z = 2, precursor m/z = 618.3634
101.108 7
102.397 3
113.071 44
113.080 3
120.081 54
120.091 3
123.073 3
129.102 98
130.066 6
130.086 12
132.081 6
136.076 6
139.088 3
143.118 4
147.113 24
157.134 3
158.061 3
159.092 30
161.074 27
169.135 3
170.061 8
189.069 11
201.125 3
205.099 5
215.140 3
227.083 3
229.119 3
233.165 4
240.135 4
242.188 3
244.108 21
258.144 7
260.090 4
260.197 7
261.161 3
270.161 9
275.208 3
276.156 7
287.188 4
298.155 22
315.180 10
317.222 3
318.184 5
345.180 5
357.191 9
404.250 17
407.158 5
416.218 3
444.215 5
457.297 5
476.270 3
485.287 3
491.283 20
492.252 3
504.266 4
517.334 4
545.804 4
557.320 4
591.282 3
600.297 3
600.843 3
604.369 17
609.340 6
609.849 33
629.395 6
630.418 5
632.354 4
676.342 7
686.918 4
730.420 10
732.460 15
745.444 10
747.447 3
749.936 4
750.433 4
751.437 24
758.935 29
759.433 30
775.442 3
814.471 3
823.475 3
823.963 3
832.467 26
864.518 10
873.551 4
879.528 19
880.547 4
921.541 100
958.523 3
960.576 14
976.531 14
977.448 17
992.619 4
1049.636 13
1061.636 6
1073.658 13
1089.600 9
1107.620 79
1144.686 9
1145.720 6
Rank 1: KWGLFISSGIK
Confidence: firm, 99%
Precursor mass error: +3.9 ppm | Share of listed intensity explained: 61% | Bond coverage: 10 of 10 | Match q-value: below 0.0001 | Protein match: Alkyl hydroperoxide reductase/ Thiol specific antioxidant/ Mal allergen (Celly_2836, F0RBK3) | Location: 102-112 | Organism: Cellulophaga lytica | Residues whose order the peaks leave open: none
Labelled peaks: 101.11 (a1), 120.08 (immonium F), 129.10 (y1-H2O), 130.09 (y1-NH3), 147.11 (y1), 159.09 (immonium W), 201.13 (internal-IS), 233.17 (internal-LF-CO), 240.14 (internal-SGI-H2O), 242.19 (y2-H2O), 244.11 (internal-WG), 258.14 (internal-SGI), 260.20 (y2), 261.16 (internal-LF), 287.19 (a2), 298.16 (b2-NH3), 315.18 (b2), 317.22 (y3), 318.18 (internal-GLF), 345.18 (internal-ISSG), 357.19 (internal-WGL), 404.25 (y4), 485.29 (b4), 491.28 (y5), 545.80 (y10-NH3²⁺), 604.37 (y6), 609.85 (precursor-NH3²⁺), 632.35 (b5), 745.44 (b6), 751.44 (y7), 814.47 (b7-H2O), 832.47 (b7), 864.52 (y8), 921.54 (y9), 958.52 (b9-H2O), 976.53 (b9), 1089.60 (b10), 1107.62 (y10)
Apparently also in the isolation window: GMFGSDLALSKDILKEK, 3+, precursor 618.00. Ions: 189.07 (b2), 276.16 (y2), 517.33 (y4), 630.42 (y5), 960.58 (y8), 1073.66 (y9)

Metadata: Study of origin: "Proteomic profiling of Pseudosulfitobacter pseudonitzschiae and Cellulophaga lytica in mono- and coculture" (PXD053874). The study's record names Cellulophaga lytica and Pseudosulfitobacter pseudonitzschiae. Experimental condition: material: cells from agar colonies; medium: RMAR agar (1.2% agar). Digest: trypsin. The fragmentation method was HCD, and the measurements were made on Orbitrap Exploris 480.